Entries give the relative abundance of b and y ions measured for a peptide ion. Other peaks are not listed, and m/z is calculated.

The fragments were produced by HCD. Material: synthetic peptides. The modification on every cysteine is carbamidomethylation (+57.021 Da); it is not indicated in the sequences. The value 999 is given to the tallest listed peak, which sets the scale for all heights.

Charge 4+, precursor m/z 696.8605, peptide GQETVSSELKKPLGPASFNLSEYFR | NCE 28
175.119 | 99 [y1]
186.087 | 400 [b2]
243.129 | 27 [y3++]
315.130 | 89 [b3]
322.187 | 58 [y2]
351.166 | 47 [y5++]
407.708 | 27 [y6++]
416.178 | 39 [b4]
485.251 | 262 [y3]
515.246 | 19 [b5]
594.317 | 13 [b11++]
602.278 | 18 [b6]
614.293 | 356 [y4]
665.825 | 35 [y11++]
694.336 | 19 [y12++]
701.325 | 999 [y5]
724.383 | 15 [b21+++]
728.388 | 20 [y19+++]
757.399 | 47 [y20+++]
767.397 | 54 [b22+++]
776.422 | 28 [b15++]
790.422 | 76 [y21+++]
799.404 | 41 [y14++]
814.409 | 284 [y6]
824.104 | 80 [y22+++]
855.457 | 98 [b17++]
863.452 | 46 [y15++]
867.118 | 286 [y23+++]
927.499 | 33 [y16++]
928.452 | 215 [y7]
928.991 | 52 [b18++]
986.013 | 314 [b19++]
1075.521 | 51 [y8]
1135.594 | 47 [y20++]
1162.553 | 36 [y9]
1387.664 | 24 [y12]

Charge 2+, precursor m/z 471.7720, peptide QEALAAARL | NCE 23
132.102 | 85 [y1]
258.108 | 191 [b2]
288.203 | 41 [y2]
307.703 | 61 [y6++]
329.146 | 116 [b3]
343.221 | 32 [y7++]
359.240 | 142 [y3]
406.225 | 97 [b8++]
430.277 | 552 [y4]
442.230 | 45 [b4]
501.314 | 999 [y5]
513.267 | 22 [b5]
614.398 | 272 [y6]
685.436 | 461 [y7]
811.442 | 50 [b8]
814.478 | 48 [y8]

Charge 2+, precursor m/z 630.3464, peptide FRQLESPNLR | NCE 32
175.119 | 887 [y1]
288.203 | 105 [y2]
304.177 | 390 [b2]
429.727 | 60 [b7++]
432.235 | 89 [b3]
486.749 | 49 [b8++]
499.299 | 301 [y4]
543.291 | 83 [b9++]
545.319 | 116 [b4]
556.812 | 83 [y9++]
586.331 | 999 [y5]
674.362 | 769 [b5]
715.373 | 518 [y6]
761.394 | 472 [b6]
828.457 | 387 [y7]
956.516 | 821 [y8]
972.490 | 389 [b8]
1085.574 | 254 [b9]

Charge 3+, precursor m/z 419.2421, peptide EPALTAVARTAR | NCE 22
175.119 | 8 [y1]
227.103 | 2 [b2]
252.156 | 2 [y4++]
287.675 | 23 [y5++]
337.209 | 35 [y6++]
347.204 | 1 [y3]
372.727 | 260 [y7++]
423.251 | 999 [y8++]
479.793 | 229 [y9++]
515.312 | 557 [y10++]
563.838 | 6 [y11++]

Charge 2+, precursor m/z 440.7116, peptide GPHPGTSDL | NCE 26
132.102 | 530 [y1]
155.081 | 14 [b2]
247.129 | 229 [y2]
274.135 | 102 [b6++]
292.140 | 291 [b3]
317.651 | 25 [b7++]
334.161 | 27 [y3]
375.164 | 182 [b8++]
389.193 | 11 [b4]
412.201 | 4 [y8++]
435.209 | 4 [y4]
446.215 | 33 [b5]
547.262 | 115 [b6]
589.283 | 112 [y6]
634.294 | 231 [b7]
726.342 | 7 [y7]
749.321 | 999 [b8]

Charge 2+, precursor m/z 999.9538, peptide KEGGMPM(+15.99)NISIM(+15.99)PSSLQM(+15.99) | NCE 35
166.053 | 908 [y1]
294.112 | 999 [y2]
407.196 | 245 [y3]
494.228 | 131 [y4]
503.228 | 631 [b5]
531.241 | 81 [b10++]
661.301 | 154 [b12++]
678.313 | 936 [y6]
825.348 | 152 [y7]
861.359 | 173 [b8]
974.443 | 345 [b9]
1061.475 | 112 [b10]
1174.559 | 232 [b11]
1321.595 | 180 [b12]